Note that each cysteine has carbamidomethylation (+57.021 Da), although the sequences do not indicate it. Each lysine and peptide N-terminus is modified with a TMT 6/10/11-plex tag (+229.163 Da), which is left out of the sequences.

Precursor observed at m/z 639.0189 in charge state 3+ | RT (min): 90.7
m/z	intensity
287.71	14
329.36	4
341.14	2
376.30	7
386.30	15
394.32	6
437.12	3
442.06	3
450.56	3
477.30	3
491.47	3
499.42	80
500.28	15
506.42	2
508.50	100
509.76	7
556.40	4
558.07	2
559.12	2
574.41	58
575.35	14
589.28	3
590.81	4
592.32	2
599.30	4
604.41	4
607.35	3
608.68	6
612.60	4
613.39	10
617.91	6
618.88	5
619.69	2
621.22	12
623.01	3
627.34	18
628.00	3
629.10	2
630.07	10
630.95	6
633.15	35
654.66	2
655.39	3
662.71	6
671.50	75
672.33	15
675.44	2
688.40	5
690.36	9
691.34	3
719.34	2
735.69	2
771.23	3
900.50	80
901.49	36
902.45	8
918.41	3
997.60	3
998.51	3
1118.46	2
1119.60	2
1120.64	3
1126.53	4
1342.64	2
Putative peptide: TETEPIPENTPTK [near certain]
Formula: C78[13C]8H141N17[15N]2O29
Monoisotopic mass: 1914.0352 Da
Intensity explained: 72%
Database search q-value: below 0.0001
Taxon: Homo sapiens
Observed mass: 1914.035 Da
Order not shown by the fragments: T1-E4, P5-I6
Matched peaks: 508.50 -> y7 2+; 499.42 -> b7 2+; 900.50 -> b6; 671.50 -> b10 2+; 574.41 -> y3; 901.49 -> b6 isotope; 633.15 -> prec-H2O 3+; 575.35 -> y3 isotope; 287.71 -> y3 2+; 621.22 -> b9 2+; 613.39 -> y9 2+; 690.36 -> b4; 376.30 -> y1; 1126.53 -> b8; 997.60 -> b7; 918.41 -> y6; 691.34 -> b4 isotope; 477.30 -> y2; 675.44 -> y4

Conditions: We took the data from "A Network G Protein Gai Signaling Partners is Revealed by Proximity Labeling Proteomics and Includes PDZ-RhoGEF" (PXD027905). Taxonomy: Homo sapiens. Digestion of the proteins employed trypsin. Acquired on Orbitrap Fusion with CID. Expect fragment mass errors of up to 0.5 m/z.